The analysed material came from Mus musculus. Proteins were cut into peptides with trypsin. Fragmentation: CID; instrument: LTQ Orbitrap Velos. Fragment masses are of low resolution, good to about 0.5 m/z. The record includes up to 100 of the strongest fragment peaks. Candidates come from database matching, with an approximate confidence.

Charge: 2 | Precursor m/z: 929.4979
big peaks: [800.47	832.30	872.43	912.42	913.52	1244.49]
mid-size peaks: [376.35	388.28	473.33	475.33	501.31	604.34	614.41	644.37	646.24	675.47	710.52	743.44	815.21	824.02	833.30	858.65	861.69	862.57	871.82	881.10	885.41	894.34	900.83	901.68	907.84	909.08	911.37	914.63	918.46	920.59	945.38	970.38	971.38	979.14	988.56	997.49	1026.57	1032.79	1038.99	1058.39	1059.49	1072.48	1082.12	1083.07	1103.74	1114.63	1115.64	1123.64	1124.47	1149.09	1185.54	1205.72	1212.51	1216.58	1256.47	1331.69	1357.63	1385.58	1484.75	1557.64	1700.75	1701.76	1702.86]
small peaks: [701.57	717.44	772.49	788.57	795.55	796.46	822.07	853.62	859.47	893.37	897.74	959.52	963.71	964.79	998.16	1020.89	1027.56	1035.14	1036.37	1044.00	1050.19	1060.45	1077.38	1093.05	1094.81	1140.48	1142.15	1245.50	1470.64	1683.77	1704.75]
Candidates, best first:
1. (+229.16)-ASILWLIGENC(+125.05)ER	near certain, 99%
Intensity explained: 26%
Bond coverage: 9 of 12
Protein match: AP-3 complex subunit beta-1 (Ap3b1, Q9Z1T1)
Position in protein: 498-510
Species: Mus musculus
Measured neutral mass: 1856.981 Da
Labelled peaks: 1244.49 -> y(9) | 832.30 -> y(6) | 800.47 -> b(5) | 614.41 -> b(4) | 1026.57 -> b(7) | 920.59 -> parent-H2O++ | 945.38 -> y(7) | 1357.63 -> y(10) | 1058.39 -> y(8) | 646.24 -> y(4) | 1557.64 -> y(12) | 501.31 -> b(3) | 833.30 -> y(6) iso1 | 388.28 -> b(2) | 1059.49 -> y(8) iso1 | 473.33 -> a(3) | 1027.56 -> b(7) iso1 | 1245.50 -> y(9) iso1 | 772.49 -> a(5) | 1683.77 -> b(12) | 1470.64 -> y(11)